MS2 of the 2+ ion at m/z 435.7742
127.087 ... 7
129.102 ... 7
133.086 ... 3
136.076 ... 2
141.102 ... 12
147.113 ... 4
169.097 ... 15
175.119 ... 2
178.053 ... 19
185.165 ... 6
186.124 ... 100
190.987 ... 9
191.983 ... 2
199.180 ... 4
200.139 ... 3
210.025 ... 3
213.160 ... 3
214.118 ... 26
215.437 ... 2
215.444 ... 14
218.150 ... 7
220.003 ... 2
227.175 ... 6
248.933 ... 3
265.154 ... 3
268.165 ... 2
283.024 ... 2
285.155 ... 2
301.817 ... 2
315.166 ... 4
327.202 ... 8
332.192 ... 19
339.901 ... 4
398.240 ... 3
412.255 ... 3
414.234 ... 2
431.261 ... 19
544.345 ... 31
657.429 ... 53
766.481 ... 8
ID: NVILVNAK (almost certain, 99%)
PTMs: none; Formula: C39H71N11O11; Theoretical neutral mass: 869.5335 Da; Matched intensity: 72%; Backbone bonds with an ion: 6 of 7; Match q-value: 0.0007; From protein: Sll0529 protein (sll0529, Q55517); Protein positions: 242-249; Taxon: Synechocystis sp.; Precursor neutral mass: 869.534 Da
Fragment annotation: 129.102 y1-18, 147.113 y1, 185.165 VI-28 internal, 186.124 a2, 199.180 IL-28 internal, 200.139 y2-18, 213.160 VI internal, 214.118 b2, 218.150 y2, 227.175 IL internal, 285.155 VNA internal, 315.166 y3-17, 327.202 b3, 332.192 y3, 398.240 LVNA internal, 414.234 y4-17, 431.261 y4, 544.345 y5, 657.429 y6

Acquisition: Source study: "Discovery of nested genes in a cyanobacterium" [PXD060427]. Species: Synechocystis sp. PCC 6803. The study combined ribosome profiling and deep proteomics to identify nested genes in the cyanobacterium Synechocystis sp. PCC 6803. FLAG-tagged proteins, including nested-gene products and their host-gene products, with sfGFP-FLAG as control, were expressed from a rhamnose-inducible plasmid and subjected to anti-FLAG co-immunoprecipitation in triplicate. Recorded for this sample: strain: PCC 6803 wild type; material: cells; genotype: wild type carrying rhamnose-inducible FLAG-tagged protein plasmid; medium: CD medium, high-density cultivation; time: 24 h after rhamnose induction; extract: anti-FLAG co-immunoprecipitation eluate. The enzyme used for digestion was trypsin. MS instrument: Q Exactive HF. Note that fragments of known charge are reported as if singly charged.